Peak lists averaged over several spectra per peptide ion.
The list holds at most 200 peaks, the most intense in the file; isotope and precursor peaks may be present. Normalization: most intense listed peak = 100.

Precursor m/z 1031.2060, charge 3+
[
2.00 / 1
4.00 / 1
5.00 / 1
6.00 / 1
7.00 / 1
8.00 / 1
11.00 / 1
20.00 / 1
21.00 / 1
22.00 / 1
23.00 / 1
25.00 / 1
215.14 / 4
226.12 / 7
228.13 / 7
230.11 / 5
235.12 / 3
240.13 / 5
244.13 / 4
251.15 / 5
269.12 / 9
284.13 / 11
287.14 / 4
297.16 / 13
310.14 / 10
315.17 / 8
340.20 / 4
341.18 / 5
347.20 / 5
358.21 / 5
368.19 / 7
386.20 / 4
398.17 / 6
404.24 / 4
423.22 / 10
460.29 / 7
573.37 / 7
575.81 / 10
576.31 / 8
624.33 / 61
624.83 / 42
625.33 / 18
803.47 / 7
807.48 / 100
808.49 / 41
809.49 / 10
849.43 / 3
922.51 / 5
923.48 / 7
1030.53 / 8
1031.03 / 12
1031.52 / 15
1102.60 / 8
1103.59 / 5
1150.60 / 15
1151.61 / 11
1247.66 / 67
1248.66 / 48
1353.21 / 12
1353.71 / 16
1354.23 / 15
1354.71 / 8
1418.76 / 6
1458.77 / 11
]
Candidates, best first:
* ASVGAPPDILGPLGQN[Deamidated]WGLPPMDPHIITAR [0.90]
Molecular formula: C140H219N37O40S; Matched intensity: 75%; Bond coverage: 9 of 29; Protein match: 4-alpha-glucanotransferase (malQ, P15977); Residues: 397-426; Organism: Escherichia coli
Peak assignments: 215.14 is int. IT, 226.12 is int. GAP, 228.13 is int. VGA, 235.12 is int. PH, 240.13 is b_3-H2O, 244.13 is int. SVG, 251.15 is int. HI, 297.16 is b_4-H2O, 310.14 is int. PPD, 315.17 is b_4, 347.20 is y_3, 358.21 is a_5, 368.19 is b_5-H2O, 386.20 is b_5, 404.24 is y_7++, 423.22 is int. PPDI, 460.29 is y_4, 573.37 is y_5, 575.81 is y_10++, 576.31 is y_10++ isotope, 624.33 is y_11++, 624.83 is y_11++ isotope, 625.33 is y_11++ 2nd isotope, 807.48 is y_7, 808.49 is y_7 isotope, 809.49 is y_7 2nd isotope, 922.51 is y_8, 1150.60 is y_10, 1151.61 is y_10 isotope, 1247.66 is y_11, 1248.66 is y_11 isotope

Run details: Sample source (organism): Escherichia coli. The experiment used HCD for fragmentation.